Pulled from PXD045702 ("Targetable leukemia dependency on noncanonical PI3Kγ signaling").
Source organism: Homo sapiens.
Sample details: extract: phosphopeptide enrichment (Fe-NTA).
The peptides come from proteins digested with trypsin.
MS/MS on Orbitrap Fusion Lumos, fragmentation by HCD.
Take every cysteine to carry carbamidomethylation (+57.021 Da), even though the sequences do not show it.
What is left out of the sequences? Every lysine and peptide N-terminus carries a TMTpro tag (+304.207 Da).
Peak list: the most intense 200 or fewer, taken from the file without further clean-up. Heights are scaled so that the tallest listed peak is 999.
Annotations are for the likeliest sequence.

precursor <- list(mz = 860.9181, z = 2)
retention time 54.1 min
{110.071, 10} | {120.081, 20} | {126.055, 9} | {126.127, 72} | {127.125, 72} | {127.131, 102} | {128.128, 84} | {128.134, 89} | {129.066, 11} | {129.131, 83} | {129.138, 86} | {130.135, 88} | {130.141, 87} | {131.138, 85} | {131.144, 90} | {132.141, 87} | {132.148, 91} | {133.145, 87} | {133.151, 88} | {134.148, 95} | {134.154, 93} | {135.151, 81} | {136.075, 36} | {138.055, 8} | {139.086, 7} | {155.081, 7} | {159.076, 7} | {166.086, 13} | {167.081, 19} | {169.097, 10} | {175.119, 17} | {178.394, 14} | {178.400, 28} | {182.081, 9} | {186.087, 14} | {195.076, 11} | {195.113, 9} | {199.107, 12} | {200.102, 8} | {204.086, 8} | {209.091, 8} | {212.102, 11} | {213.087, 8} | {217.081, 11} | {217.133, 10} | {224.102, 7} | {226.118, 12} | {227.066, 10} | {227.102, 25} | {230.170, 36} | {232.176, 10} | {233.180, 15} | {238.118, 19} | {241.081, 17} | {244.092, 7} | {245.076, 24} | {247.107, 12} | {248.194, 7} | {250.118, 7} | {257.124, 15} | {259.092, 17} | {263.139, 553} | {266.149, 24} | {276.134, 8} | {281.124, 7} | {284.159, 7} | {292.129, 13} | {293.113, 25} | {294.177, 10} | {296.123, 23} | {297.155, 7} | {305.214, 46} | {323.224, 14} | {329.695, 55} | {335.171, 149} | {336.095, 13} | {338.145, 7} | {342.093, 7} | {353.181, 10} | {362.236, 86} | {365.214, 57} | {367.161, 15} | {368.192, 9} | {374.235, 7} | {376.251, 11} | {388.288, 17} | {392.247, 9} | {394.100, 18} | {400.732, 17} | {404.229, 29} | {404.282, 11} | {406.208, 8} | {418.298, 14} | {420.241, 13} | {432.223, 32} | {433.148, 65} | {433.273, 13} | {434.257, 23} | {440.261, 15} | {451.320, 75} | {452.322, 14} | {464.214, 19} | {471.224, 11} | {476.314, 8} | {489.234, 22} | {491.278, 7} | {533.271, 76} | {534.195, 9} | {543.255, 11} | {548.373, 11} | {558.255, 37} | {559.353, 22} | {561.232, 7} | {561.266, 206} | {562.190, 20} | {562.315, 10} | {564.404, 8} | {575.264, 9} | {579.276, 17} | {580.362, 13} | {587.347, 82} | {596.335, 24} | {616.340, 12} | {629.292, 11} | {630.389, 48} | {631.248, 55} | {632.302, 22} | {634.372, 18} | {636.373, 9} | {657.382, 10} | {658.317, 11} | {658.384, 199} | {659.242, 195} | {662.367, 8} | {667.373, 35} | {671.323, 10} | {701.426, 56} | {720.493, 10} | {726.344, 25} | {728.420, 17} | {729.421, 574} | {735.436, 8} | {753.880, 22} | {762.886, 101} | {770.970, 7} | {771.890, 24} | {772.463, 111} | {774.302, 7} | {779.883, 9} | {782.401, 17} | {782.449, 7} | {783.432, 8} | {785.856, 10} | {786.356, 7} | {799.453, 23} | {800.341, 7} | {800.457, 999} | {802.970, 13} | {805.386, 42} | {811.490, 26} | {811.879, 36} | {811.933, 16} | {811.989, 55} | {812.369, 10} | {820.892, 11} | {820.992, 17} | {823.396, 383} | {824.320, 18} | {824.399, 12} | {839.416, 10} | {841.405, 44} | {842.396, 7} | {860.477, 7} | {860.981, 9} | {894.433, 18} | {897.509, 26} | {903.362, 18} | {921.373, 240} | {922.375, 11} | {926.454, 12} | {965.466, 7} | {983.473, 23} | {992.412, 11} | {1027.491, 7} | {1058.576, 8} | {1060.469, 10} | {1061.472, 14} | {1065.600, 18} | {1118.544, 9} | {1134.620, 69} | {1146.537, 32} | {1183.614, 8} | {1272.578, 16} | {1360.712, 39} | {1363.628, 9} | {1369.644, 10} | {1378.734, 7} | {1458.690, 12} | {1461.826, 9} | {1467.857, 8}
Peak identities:
y(1) +F 166.086
y(2) +P 263.139
y(4) +PE 489.234
y(7) +PAS[+79.9663] 824.320
y(8) +P 921.373
y(9) +A 992.412
b(1) +G 362.236
b(3) +PQ 587.347
b(4) +A 658.384
b(5) +A 729.421
b(6) +A 800.457
b(7) +P 897.509
b(9) +PA 1065.600
b(12) +S[+79.9663]PE 1458.690
y(4)-H2O 471.224
y(5)-H3PO4 558.255
y(6)-H3PO4 629.292
y(7)-H3PO4 726.344
y(8)-H3PO4 823.396
y(8)-H2O 903.362
y(9)-H3PO4 894.433
y(10)-H3PO4 965.466
b(6)-H2O 782.449
b(6)-NH3 783.432
b(10)-H3PO4 1134.620
b(12)-H3PO4 1360.712
a(3) 559.353
a(4) 630.389
a(5) 701.426
a(6) 772.463
prec-H3PO4 2+ 811.933
int(AP) 169.097
int(PP) 195.113
int(PE-CO) 199.107
int(QA) 200.102
int(PE-H2O) 209.091
int(PQ) 226.118
int(PE) 227.102
int(APP) 266.149
int(PQA) 297.155
int(PAS[+79.9663]) 336.095
int(PQAA) 368.192
int(S[+79.9663]PE) 394.100
int(PPAS[+79.9663]) 433.148
int(PAS[+79.9663]PE) 562.190
int(PPAS[+79.9663]PE) 659.242
immonium F 120.081
intact tag 305.214
reporter ion 126.127
reporter ion 127.125
reporter ion 127.131
reporter ion 128.128
reporter ion 128.134
reporter ion 129.131
reporter ion 129.138
reporter ion 130.135
reporter ion 130.141
reporter ion 131.138
reporter ion 131.144
reporter ion 132.141
reporter ion 132.148
reporter ion 133.145
reporter ion 133.151
reporter ion 134.148
reporter ion 134.154
reporter ion 135.151
y(8)-H3PO4 isotope 824.399
y(8) isotope 922.375
Match: GPQAAAPPAS[+79.9663]PEPF
Assignment confidence: 99%
Mods: phosphorylation on S10
Mass error: +1.3 ppm
Matched intensity: 70%
Source protein: Trafficking protein particle complex subunit 12 (TRAPPC12, Q8WVT3)
Protein positions: 267-280
Species: Homo sapiens
Peptide ends: one end was not made by the enzyme
Order not shown by the fragments: P2-Q3, P8-A9, P11-E12